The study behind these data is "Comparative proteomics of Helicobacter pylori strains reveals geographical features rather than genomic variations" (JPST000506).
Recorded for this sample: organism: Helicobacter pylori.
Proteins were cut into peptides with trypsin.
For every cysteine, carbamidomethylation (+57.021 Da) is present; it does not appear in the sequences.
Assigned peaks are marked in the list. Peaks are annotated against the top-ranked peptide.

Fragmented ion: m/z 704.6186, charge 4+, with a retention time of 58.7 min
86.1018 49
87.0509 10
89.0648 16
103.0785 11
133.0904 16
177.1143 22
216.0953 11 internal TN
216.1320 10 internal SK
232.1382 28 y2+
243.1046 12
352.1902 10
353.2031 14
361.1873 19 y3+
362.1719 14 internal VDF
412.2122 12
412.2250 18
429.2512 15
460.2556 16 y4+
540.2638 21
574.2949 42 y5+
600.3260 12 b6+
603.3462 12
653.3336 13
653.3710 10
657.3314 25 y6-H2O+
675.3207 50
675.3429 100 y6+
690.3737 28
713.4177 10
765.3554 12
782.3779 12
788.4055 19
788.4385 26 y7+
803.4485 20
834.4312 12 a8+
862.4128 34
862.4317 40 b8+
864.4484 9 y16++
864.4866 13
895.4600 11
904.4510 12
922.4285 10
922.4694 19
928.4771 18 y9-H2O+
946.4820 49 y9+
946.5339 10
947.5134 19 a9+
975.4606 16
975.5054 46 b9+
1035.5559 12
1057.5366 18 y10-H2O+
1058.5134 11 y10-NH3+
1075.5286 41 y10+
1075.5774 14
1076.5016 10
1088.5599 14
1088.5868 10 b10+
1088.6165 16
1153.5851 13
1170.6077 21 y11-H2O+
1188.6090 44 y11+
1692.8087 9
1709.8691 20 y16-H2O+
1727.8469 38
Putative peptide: DAVSKVDFILPSLNQLEGTITNVEGR
Conf.: low, 50%
Not ruled out: DAVSKVDFILPSLNQIEGTITNVEGR (low, 50%)
Neutral mass: 2814.445 Da